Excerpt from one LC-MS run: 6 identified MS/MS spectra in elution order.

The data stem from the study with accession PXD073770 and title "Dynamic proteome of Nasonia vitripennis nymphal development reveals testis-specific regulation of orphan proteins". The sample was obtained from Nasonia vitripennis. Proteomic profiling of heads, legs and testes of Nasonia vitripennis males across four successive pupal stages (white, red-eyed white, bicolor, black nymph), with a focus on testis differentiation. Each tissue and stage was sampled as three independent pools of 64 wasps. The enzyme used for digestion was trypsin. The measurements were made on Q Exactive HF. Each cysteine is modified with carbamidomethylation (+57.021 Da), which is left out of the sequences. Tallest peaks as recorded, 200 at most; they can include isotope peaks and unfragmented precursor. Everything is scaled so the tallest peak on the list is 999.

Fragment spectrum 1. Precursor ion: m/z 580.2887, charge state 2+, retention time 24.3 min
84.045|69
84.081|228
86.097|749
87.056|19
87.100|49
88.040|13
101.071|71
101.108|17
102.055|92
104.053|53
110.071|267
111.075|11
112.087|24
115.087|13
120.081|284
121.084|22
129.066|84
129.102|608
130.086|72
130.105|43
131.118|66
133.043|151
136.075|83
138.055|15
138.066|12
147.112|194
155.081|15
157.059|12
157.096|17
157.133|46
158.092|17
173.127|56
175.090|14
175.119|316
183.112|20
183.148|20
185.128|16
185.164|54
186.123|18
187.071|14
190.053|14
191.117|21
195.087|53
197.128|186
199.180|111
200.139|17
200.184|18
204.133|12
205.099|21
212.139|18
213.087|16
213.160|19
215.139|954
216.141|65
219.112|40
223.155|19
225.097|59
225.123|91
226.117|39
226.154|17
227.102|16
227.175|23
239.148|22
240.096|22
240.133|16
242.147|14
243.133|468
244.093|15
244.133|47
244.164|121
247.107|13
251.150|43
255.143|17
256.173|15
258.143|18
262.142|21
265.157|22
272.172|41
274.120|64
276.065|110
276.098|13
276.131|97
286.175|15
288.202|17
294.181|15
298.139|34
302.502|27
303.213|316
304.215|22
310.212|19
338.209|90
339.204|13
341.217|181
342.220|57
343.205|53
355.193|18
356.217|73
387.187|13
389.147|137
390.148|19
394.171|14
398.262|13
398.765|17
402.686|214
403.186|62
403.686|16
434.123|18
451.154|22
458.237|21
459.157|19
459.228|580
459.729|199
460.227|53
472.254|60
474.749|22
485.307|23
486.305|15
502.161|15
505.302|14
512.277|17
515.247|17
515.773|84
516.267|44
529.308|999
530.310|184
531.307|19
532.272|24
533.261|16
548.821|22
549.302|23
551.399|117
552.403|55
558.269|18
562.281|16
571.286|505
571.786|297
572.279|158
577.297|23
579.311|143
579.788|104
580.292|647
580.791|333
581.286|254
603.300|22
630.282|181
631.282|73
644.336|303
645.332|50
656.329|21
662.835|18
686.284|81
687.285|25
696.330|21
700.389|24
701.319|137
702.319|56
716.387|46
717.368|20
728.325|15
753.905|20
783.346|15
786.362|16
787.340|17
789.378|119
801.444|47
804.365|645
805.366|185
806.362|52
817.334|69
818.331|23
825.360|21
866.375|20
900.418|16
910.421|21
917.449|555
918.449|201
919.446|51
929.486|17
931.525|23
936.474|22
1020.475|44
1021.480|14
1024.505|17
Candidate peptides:
1. EILCDPEKR: 90%
Modified residues: only the fixed ones
Formula: C48H82N14O17S
Backbone bonds with an ion: 8 of 8
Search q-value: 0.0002
Source protein: J domain-containing protein (100115428, A0A7M7QAY7)
Order not shown by the fragments: none
Assigned peaks: imm E-H2O (84.045) | imm K-NH3 (84.081) | imm L/I (86.097) | imm L/I 13C (87.100) | imm D (88.040) | imm K (101.108) | a1 (102.055) | imm R-NH3 (112.087) | imm C(cam) (133.043) | y1-NH3 (158.092) | y1 (175.119) | internal IL-CO (199.180) | internal IL-CO 13C (200.184) | internal DP (213.087) | a2 (215.139) | a2 13C (216.141) | b2-H2O (225.123) | internal PE (227.102) | internal IL (227.175) | internal EK-H2O (240.133) | b2 (243.133) | internal EK (258.143) | y4²⁺ (265.157) | internal LC (274.120) | internal CD (276.065) | y2 (303.213) | y2 13C (304.215) | b3-H2O (338.209) | b3 (356.217) | internal LCD (389.147) | internal LCD 13C (390.148) | y6-NH3²⁺ (394.171) | y6²⁺ (402.686) | y6²⁺ 13C (403.186) | y6²⁺ 13C2 (403.686) | y7²⁺ (459.228) | y7²⁺ 13C (459.729) | y7²⁺ 13C2 (460.227) | internal CDPE (502.161) | y4-NH3 (512.277) | y8²⁺ (515.773) | y4 (529.308) | y4 13C (530.310) | parent-H2O²⁺ (571.286) | parent-H2O²⁺ 13C (571.786) | parent²⁺ (580.292) | parent²⁺ 13C (580.791) | y5 (644.336) | b6 (728.325) | y6-H2O (786.362) | y6-NH3 (787.340) | y6 (804.365) | y6 13C (805.366) | y7-NH3 (900.418) | y7 (917.449) | y7 13C (918.449) | y7 13C2 (919.446)

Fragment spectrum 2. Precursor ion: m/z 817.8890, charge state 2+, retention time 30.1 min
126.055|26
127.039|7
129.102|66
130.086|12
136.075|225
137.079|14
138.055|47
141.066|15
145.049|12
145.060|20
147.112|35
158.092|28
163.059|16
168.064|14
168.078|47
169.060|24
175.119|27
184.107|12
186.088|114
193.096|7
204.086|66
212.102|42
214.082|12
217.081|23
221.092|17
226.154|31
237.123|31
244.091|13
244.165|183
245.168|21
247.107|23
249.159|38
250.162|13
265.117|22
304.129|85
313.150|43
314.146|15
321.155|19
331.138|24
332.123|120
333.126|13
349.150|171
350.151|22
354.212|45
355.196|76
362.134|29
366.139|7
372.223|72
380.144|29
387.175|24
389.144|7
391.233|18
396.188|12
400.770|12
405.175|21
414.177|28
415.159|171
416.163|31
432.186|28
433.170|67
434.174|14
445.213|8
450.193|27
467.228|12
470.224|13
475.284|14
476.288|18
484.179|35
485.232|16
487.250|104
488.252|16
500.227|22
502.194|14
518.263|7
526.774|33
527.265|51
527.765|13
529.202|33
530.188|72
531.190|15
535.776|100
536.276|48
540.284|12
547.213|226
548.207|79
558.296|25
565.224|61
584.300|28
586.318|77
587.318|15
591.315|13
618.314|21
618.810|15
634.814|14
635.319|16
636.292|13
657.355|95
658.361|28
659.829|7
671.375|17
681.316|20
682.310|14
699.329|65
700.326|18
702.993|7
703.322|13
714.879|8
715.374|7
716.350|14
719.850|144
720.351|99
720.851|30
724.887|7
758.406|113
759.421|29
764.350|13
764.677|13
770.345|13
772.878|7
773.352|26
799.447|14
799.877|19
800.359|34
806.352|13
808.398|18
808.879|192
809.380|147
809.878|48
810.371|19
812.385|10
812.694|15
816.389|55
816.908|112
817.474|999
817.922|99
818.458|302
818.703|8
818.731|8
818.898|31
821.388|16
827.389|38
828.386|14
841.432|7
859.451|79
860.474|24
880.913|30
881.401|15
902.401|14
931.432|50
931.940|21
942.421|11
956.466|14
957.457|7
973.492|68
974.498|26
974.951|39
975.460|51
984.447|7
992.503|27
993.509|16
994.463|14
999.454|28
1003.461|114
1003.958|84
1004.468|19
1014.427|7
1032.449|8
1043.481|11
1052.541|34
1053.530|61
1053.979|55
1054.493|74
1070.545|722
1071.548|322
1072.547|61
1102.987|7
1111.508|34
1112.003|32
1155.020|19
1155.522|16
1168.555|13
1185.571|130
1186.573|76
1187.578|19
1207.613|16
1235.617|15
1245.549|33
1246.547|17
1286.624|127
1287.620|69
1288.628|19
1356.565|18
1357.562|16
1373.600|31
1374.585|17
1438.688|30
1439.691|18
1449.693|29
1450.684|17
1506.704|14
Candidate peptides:
1. QGYTDPNTTAVDQPK: 99%
Modified residues: none
Formula: C69H107N19O27
Backbone bonds with an ion: 14 of 14
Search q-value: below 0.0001
Order not shown by the fragments: none
Assigned peaks: y1-H2O (129.102) | y1-NH3 (130.086) | imm Y (136.075) | imm Y 13C (137.079) | y1 (147.112) | a2 (158.092) | b2-H2O (168.078) | b2-NH3 (169.060) | internal PN-CO (184.107) | b2 (186.088) | internal GY-CO (193.096) | internal PN (212.102) | internal TD (217.081) | internal GY (221.092) | y2-H2O (226.154) | internal YT-CO (237.123) | internal DQ (244.091) | y2 (244.165) | y2 13C (245.168) | internal YT-H2O (247.107) | internal YT (265.117) | internal PNT (313.150) | a3 (321.155) | b3-H2O (331.138) | b3-NH3 (332.123) | b3-NH3 13C (333.126) | b3 (349.150) | b3 13C (350.151) | y3-H2O (354.212) | y3-NH3 (355.196) | internal YTD-H2O (362.134) | y3 (372.223) | internal YTD (380.144) | b4-H2O (432.186) | b4-NH3 (433.170) | b4-NH3 13C (434.174) | b4 (450.193) | y4-NH3 (470.224) | internal PNTTA (485.232) | y4 (487.250) | y4 13C (488.252) | y10-H2O²⁺ (526.774) | y10-NH3²⁺ (527.265) | y10-NH3²⁺ 13C (527.765) | y10²⁺ (535.776) | y10²⁺ 13C (536.276) | b5-H2O (547.213) | b5 (565.224) | internal PNTTAV (584.300) | y5 (586.318) | y5 13C (587.318) | y12-H2O²⁺ (634.814) | y12-H2O²⁺ 13C (635.319) | y6 (657.355) | y6 13C (658.361) | y7 (758.406) | parent-H2O²⁺ (808.879) | parent-H2O²⁺ 13C (809.380) | parent-H2O²⁺ 13C2 (809.878) | y8-H2O (841.432) | y8 (859.451) | y9-NH3 (956.466) | y9 (973.492) | y9 13C (974.498) | y10-H2O (1052.541) | y10 (1070.545) | y10 13C (1071.548) | y10 13C2 (1072.547) | y11-NH3 (1168.555) | y11 (1185.571) | y11 13C (1186.573) | y11 13C2 (1187.578) | y12 (1286.624) | y12 13C (1287.620) | y12 13C2 (1288.628) | b13-H2O (1373.600) | b13-NH3 (1374.585) | y13 (1449.693) | y13 13C (1450.684) | y14 (1506.704)

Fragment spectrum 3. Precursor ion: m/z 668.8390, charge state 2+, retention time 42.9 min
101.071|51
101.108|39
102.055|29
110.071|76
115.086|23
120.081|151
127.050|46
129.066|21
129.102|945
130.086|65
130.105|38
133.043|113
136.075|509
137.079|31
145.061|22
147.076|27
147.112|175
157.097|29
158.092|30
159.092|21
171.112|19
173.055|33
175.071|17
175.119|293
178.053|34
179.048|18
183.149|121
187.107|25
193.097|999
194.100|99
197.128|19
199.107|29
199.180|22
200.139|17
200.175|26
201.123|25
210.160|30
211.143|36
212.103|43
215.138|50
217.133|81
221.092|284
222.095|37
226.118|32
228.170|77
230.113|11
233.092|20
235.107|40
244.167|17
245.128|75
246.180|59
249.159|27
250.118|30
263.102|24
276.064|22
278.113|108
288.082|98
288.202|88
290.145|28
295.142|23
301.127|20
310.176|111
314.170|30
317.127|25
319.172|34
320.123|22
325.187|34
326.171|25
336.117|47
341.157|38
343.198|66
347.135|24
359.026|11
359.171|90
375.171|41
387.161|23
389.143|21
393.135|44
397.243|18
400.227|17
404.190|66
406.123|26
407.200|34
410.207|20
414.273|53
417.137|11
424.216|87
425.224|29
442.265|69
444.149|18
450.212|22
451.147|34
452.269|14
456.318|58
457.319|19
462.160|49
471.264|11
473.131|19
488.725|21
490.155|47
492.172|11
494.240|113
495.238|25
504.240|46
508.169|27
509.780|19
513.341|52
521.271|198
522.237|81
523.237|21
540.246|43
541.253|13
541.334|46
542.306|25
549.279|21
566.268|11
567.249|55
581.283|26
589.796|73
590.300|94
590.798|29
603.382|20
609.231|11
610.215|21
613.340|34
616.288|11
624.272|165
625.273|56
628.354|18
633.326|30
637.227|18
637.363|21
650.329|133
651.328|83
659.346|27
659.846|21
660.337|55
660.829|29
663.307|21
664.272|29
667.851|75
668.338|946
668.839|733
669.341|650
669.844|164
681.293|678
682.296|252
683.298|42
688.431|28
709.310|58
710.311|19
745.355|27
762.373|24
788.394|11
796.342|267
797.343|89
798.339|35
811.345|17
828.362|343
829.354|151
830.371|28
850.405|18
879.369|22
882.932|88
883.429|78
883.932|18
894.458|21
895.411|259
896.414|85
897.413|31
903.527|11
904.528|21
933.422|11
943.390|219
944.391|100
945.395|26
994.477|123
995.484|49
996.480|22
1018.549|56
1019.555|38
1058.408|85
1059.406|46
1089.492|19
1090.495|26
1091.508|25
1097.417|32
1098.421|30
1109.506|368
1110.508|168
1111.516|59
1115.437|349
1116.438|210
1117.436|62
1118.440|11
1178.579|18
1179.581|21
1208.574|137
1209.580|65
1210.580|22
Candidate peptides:
1. KVDVVSCVMGSR: 99%
Modified residues: only the fixed ones
Formula: C54H97N17O18S2
Backbone bonds with an ion: 10 of 11
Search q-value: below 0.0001
Source protein: Gamma-interferon inducible lysosomal thiol reductase (100117923, A0A7M7LLQ4)
Order not shown by the fragments: G10-S11
Assigned peaks: a1 (101.108) | imm C(cam) (133.043) | y1-NH3 (158.092) | y1 (175.119) | a2 (200.175) | b2-H2O (210.160) | b2-NH3 (211.143) | b2 (228.170) | y3 (319.172) | b3-H2O (325.187) | b3-NH3 (326.171) | b3 (343.198) | a4 (414.273) | b4 (442.265) | y4 (450.212) | a5 (513.341) | b5 (541.334) | y5 (549.279) | parent²⁺ (668.839) | parent²⁺ 13C (669.341) | parent²⁺ 13C2 (669.844) | y6 (709.310) | y6 13C (710.311) | b7 (788.394) | y7 (796.342) | y7 13C (797.343) | y8 (895.411) | y8 13C (896.414) | y8 13C2 (897.413) | y9 (994.477) | y9 13C (995.484) | y9 13C2 (996.480) | y10 (1109.506) | y10 13C (1110.508) | y10 13C2 (1111.516) | y11 (1208.574) | y11 13C (1209.580) | y11 13C2 (1210.580)
Likely also present: GYGDDFGGYNDR [z=2] - b2 (221.092) | b3 (278.113) | y2 (290.145) | y3 (404.190) | b5 (508.169) | y4 (567.249) | y5 (624.272) | y6 (681.293) | y7 (828.362) | y8 (943.390) | y10 (1115.437)

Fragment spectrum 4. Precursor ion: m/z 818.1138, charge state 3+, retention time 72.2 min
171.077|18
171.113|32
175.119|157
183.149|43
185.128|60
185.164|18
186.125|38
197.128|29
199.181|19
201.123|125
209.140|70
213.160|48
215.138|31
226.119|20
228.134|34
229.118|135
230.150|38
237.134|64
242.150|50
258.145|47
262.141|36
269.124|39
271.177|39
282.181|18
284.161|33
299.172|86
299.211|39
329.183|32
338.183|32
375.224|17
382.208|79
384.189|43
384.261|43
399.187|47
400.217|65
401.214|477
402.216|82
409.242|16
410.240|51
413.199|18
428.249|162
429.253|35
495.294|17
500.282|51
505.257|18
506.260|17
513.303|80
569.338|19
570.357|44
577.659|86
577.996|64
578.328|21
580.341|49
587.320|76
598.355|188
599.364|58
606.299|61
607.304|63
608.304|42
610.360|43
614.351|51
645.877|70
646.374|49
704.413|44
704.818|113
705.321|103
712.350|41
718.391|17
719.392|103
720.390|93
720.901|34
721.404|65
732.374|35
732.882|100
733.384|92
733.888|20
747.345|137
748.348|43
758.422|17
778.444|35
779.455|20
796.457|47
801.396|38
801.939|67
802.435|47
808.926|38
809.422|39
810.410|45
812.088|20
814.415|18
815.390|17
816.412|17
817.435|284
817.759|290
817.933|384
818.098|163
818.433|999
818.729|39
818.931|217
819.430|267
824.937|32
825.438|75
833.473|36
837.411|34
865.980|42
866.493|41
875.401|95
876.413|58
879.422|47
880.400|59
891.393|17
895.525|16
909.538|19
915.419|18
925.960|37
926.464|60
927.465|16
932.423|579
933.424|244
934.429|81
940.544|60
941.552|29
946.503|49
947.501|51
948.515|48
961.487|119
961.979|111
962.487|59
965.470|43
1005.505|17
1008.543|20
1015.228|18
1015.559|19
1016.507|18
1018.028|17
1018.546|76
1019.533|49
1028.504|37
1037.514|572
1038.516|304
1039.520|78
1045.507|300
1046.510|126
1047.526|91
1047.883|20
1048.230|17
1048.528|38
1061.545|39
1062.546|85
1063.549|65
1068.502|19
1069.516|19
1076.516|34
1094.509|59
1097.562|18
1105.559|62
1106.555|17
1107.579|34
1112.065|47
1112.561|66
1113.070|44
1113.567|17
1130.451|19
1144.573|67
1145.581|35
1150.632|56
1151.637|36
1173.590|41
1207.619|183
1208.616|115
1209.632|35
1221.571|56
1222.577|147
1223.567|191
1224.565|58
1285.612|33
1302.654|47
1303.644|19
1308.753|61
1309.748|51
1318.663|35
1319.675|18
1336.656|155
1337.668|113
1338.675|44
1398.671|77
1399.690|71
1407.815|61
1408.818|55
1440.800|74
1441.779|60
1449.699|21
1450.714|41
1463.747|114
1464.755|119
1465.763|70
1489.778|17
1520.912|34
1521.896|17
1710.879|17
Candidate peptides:
1. GALSAITKPTPISAVLGQCSVPER: 99%
Modified residues: only the fixed ones
Formula: C106H182N30O34S
Backbone bonds with an ion: 17 of 23
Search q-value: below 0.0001
Source protein: E3 UFM1-protein ligase 1 homolog (100123555, A0A7M7G7S8)
Order not shown by the fragments: G1-L3, P9-T10, P11-I12, S13-A14, P22-E23
Assigned peaks: y1 (175.119) | b3 (242.150) | internal SAV (258.145) | internal SVP (284.161) | b4 (329.183) | b5-H2O (382.208) | y3-NH3 (384.189) | b5 (400.217) | y3 (401.214) | y3 13C (402.216) | internal PTPI (409.242) | internal SVPE (413.199) | internal TKPT (428.249) | internal TKPT 13C (429.253) | b6-H2O (495.294) | y4 (500.282) | b6 (513.303) | y5 (587.320) | b13-H2O²⁺ (610.360) | b7 (614.351) | b14-H2O²⁺ (645.877) | b14-H2O²⁺ 13C (646.374) | b15²⁺ (704.413) | y6 (747.345) | y6 13C (748.348) | y7 (875.401) | y7 13C (876.413) | y8 (932.423) | y8 13C (933.424) | y8 13C2 (934.429) | b10 (940.544) | b10 13C (941.552) | y19-NH3²⁺ (1018.546) | y9 (1045.507) | y9 13C (1046.510) | y10 (1144.573) | y10 13C (1145.581) | y12-NH3 (1285.612) | y12 (1302.654) | b14 (1308.753) | b14 13C (1309.748) | b15 (1407.815) | b15 13C (1408.818) | b16 (1520.912) | y16 (1710.879)
Likely also present: LAGGICDNILTCVAR [z=2] - b2 (185.128) | b4 (299.172) | y4 (505.257) | y5 (606.299) | y6 (719.392) | y9 (1061.545) | y10 (1221.571)

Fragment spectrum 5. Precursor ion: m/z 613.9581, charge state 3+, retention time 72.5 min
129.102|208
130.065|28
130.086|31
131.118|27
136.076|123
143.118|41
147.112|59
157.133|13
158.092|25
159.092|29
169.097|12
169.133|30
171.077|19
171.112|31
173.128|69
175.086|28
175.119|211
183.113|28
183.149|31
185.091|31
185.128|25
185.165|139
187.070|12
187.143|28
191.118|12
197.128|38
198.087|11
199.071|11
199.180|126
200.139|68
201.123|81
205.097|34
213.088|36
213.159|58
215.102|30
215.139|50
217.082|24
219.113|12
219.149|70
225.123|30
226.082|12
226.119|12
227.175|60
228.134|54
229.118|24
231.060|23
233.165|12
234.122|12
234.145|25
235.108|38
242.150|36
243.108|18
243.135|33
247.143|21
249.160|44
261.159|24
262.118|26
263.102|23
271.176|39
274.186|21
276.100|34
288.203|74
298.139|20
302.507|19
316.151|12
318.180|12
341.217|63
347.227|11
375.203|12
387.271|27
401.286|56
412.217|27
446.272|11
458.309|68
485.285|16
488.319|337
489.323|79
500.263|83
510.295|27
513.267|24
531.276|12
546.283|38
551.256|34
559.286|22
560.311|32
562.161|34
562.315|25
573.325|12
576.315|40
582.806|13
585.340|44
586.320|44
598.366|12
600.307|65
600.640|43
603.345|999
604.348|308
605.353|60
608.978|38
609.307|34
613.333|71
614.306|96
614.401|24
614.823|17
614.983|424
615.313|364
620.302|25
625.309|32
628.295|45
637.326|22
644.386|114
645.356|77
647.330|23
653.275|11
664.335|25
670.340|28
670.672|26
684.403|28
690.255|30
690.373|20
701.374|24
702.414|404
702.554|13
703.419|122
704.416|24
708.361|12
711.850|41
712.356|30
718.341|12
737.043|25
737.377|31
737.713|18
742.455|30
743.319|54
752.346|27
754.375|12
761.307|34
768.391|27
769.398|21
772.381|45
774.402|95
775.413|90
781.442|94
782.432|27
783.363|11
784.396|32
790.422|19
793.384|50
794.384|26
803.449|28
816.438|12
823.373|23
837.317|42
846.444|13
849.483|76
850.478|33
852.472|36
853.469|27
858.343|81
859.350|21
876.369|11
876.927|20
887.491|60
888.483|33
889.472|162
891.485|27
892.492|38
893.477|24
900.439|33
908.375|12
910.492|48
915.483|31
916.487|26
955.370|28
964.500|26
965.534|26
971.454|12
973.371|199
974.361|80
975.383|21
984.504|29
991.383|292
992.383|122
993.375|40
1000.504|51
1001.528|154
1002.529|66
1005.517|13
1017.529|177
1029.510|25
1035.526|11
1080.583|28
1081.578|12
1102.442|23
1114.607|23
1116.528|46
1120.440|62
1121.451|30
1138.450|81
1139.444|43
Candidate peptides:
1. ETAKTDDDDFVDSLLR: 90%
Modified residues: none
Formula: C77H122N20O32
Backbone bonds with an ion: 9 of 15
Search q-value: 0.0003
Source protein: Ig-like domain-containing protein (100118902, A0A7M7G251)
Order not shown by the fragments: E1-T5
Assigned peaks: y1-NH3 (158.092) | internal SL-CO (173.128) | y1 (175.119) | internal SL-H2O (183.113) | internal TD-H2O (199.071) | internal LL-CO (199.180) | internal AK (200.139) | internal SL (201.123) | b2-H2O (213.088) | internal VD (215.102) | internal TD (217.082) | internal FV-CO (219.149) | internal LL (227.175) | internal DD (231.060) | internal DF-CO (235.108) | internal FV (247.143) | internal DF (263.102) | y2-NH3 (271.176) | y2 (288.203) | internal DSL-H2O (298.139) | internal DSL (316.151) | y3 (401.286) | b4-H2O (412.217) | y4 (488.319) | y4 13C (489.323) | b5-H2O (513.267) | b5 (531.276) | y5-H2O (585.340) | y5-NH3 (586.320) | y5 (603.345) | y5 13C (604.348) | y5 13C2 (605.353) | b6-H2O (628.295) | y6-H2O (684.403) | y6 (702.414) | y6 13C (703.419) | y6 13C2 (704.416) | b7-H2O (743.319) | y7 (849.483) | y7 13C (850.478) | b8-H2O (858.343) | b8-H2O 13C (859.350) | y8 (964.500) | b9-H2O (973.371) | b9-NH3 (974.361) | b9 (991.383) | b9 13C (992.383) | b10-H2O (1120.440) | b10-H2O 13C (1121.451) | b10 (1138.450) | b10 13C (1139.444)

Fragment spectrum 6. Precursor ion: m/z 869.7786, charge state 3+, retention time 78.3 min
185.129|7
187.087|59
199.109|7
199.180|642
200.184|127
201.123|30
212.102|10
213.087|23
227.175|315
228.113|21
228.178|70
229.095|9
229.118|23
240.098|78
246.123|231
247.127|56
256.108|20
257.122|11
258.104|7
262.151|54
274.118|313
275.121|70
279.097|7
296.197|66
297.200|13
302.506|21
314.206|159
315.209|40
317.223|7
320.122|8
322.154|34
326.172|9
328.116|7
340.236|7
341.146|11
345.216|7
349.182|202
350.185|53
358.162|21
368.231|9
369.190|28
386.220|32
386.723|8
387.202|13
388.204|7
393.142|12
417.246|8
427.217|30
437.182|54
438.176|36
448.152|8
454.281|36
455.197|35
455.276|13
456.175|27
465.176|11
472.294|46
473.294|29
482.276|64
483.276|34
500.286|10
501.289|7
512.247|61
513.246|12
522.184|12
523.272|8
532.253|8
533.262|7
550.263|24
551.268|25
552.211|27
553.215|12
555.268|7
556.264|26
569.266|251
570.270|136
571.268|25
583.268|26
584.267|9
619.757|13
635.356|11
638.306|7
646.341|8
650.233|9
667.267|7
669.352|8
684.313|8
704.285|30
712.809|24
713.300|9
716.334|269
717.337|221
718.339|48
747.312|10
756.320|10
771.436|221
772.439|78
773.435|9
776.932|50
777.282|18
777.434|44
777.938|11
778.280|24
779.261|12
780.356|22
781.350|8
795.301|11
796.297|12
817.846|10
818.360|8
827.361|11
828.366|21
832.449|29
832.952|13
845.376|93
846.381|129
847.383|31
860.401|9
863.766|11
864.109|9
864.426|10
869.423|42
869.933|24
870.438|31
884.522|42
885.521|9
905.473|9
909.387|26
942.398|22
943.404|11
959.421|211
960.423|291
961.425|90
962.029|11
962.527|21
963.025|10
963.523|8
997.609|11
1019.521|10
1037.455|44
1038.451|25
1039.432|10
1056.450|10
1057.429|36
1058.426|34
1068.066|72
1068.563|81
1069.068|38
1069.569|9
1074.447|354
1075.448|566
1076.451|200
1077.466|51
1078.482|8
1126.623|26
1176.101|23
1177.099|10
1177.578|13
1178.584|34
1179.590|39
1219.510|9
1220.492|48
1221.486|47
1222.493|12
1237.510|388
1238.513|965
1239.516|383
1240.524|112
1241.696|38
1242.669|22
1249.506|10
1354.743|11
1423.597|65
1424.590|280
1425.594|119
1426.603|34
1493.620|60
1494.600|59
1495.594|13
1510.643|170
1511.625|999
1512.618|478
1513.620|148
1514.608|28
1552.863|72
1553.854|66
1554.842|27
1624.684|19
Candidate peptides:
1. QQTDPDLEQPTLDELIPEKLER: 90%
Modified residues: none
Formula: C112H183N29O42
Backbone bonds with an ion: 12 of 21
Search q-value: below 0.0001
Source protein: N-alpha-acetyltransferase 15, NatA auxiliary subunit (A0A7M7Q6R8)
Order not shown by the fragments: T3-D4, E8-Q9, P10-T11, D13-E14, P17-K19, L20-R22
Assigned peaks: b2-NH3 (240.098) | b2 (257.122) | b3-NH3 (341.146) | y6²⁺ (386.220) | y6²⁺ 13C (386.723) | y3 (417.246) | b4-H2O (455.197) | b4-NH3 (456.175) | b6-H2O (667.267) | y6 (771.436) | y6 13C (772.439) | y6 13C2 (773.435) | y13²⁺ (776.932) | y13²⁺ 13C (777.434) | y13²⁺ 13C2 (777.938) | b7-H2O (780.356) | b7-NH3 (781.350) | y14-NH3²⁺ (832.449) | y14-NH3²⁺ 13C (832.952) | parent-H2O³⁺ (863.766) | y7 (884.522) | y7 13C (885.521) | y15²⁺ (905.473) | b8-H2O (909.387) | y16²⁺ (962.029) | y16²⁺ 13C (962.527) | y16²⁺ 13C2 (963.025) | y16²⁺ 13C3 (963.523) | y8 (997.609) | y17²⁺ (1019.521) | b9-H2O (1037.455) | b9-H2O 13C (1038.451) | y18²⁺ (1068.066) | y18²⁺ 13C (1068.563) | y18²⁺ 13C2 (1069.068) | y18²⁺ 13C3 (1069.569) | y20²⁺ (1176.101) | y10 (1241.696) | y11 (1354.743) | y13 (1552.863) | y13 13C (1553.854)
Likely also present: LISWYDNEFGYSSR [z=2] - b2 (227.175) | y2 (262.151) | b3 (314.206) | y3 (349.182) | b4 (500.286) | y4 (512.247) | y5 (569.266) | y6 (716.334) | y7 (845.376) | y8 (959.421) | y9 (1074.447) | y10 (1237.510) | y11 (1423.597)